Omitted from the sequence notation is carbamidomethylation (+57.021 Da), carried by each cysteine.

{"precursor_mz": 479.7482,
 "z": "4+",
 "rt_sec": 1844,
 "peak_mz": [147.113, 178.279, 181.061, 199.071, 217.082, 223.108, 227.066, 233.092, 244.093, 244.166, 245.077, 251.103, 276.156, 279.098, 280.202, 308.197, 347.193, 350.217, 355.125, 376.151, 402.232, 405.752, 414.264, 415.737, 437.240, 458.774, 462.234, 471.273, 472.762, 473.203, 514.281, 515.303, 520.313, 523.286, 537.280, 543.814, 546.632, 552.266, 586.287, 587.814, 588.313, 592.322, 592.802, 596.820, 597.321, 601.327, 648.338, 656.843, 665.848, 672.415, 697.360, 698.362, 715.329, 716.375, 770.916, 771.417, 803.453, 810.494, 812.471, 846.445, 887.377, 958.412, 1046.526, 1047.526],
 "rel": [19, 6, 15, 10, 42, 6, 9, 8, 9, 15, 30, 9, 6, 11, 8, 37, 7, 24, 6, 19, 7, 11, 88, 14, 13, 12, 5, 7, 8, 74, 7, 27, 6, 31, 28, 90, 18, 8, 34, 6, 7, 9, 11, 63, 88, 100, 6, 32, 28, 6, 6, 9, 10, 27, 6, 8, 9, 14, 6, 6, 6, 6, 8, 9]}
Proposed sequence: YDPPLEDGAMPSARLRK (confidence 0.99)
PTMs: none; Chemical formula: C83H134N24O26S; Mass error: +0.8 ppm; Share of listed intensity explained: 62%; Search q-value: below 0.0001; Order taken from the database: Y1-D2, P11-R16
Fragment assignments:
  147.113 y1
  414.264 y7++
  515.303 y9++
  543.814 y10++
  601.327 y11++
  665.848 y12++
  770.916 y14++
  514.281 y14+++
  546.632 y15+++
  279.098 b2
  376.151 b3
  473.203 b4
  586.287 b5
  715.329 b6
  887.377 b8
  958.412 b9
  810.494 y7-NH3
  405.752 y7-NH3++
  471.273 y8-NH3++
  592.322 y11-H2O++
  656.843 y12-H2O++
  251.103 a2
  217.082 internal ED-CO
  227.066 internal ED-H2O
  244.093 internal DGA
  245.077 internal ED
  308.197 internal PPL
  437.240 internal PPLE
  552.266 internal PPLED
  771.417 y14++ 13C

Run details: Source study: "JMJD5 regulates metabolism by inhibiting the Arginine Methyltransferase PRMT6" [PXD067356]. Species listed for the study: Homo sapiens and Mus musculus. Sample details: genotype: JMJD5 catalytically dead mutant. The proteins had been digested by trypsin. The fragmentation method was HCD, and the measurements were made on Orbitrap Fusion Lumos.